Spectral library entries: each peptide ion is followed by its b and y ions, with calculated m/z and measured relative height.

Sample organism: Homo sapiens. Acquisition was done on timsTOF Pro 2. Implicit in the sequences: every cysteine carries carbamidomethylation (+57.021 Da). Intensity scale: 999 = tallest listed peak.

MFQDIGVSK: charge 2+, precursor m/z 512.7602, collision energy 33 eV
234.145   237 [y2];
390.235   999 [y4];
407.175   465 [b3];
503.319   860 [y5];
618.346   514 [y6];
692.307   346 [b6];
746.404   504 [y7];
893.473   643 [y8]

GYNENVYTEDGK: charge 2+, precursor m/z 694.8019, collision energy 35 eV
319.161   737 [y3];
448.204   999 [y4];
464.178   565 [b4];
549.251   575 [y5];
578.221   838 [b5];
677.289   101 [b6];
712.315   494 [y6];
811.383   444 [y7];
925.426   484 [y8];
1054.469   383 [y9];
1168.512   363 [y10]

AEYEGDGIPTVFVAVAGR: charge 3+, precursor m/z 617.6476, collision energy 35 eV
303.178   837 [y3];
402.246   674 [y4];
473.283   552 [y5];
493.193   398 [b4];
508.798   487 [y10++];
550.214   309 [b5];
572.352   999 [y6];
719.420   845 [y7];
722.263   512 [b7];
818.488   309 [y8];
835.347   560 [b8];
919.536   503 [y9];
1016.589   300 [y10]

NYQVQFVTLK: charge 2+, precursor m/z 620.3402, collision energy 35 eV
260.197   624 [y2];
278.114   663 [b2];
361.245   679 [y3];
406.172   687 [b3];
460.313   788 [y4];
505.241   593 [b4];
607.381   765 [y5];
735.440   999 [y6];
834.508   281 [y7];
962.567   695 [y8];
1125.630   359 [y9]

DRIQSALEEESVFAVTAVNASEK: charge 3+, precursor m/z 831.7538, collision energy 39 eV
363.187   472 [y3];
385.219   675 [b3];
434.225   435 [y4];
513.278   574 [b4];
548.267   435 [y5];
600.310   527 [b5];
647.336   629 [y6];
671.347   712 [b6];
718.373   768 [y7];
784.431   555 [b7];
788.386   721 [b14++];
819.421   842 [y8];
837.920   490 [b15++];
888.444   999 [b16++];
913.474   481 [b8];
918.489   740 [y9];
989.526   426 [y10];
1042.516   379 [b9];
1136.595   342 [y11];
1171.559   398 [b10];
1235.663   194 [y12];
1258.591   379 [b11];
1357.659   361 [b12]

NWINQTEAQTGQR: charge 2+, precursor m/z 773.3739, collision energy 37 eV
301.130   415 [b2];
360.199   523 [y3];
414.214   693 [b3];
461.247   401 [y4];
528.257   150 [b4];
589.305   496 [y5];
656.315   598 [b5];
660.342   285 [y6];
757.363   353 [b6];
789.385   999 [y7];
886.405   299 [b7];
890.433   401 [y8];
1018.491   360 [y9];
1132.534   530 [y10];
1186.549   285 [b10];
1245.618   462 [y11]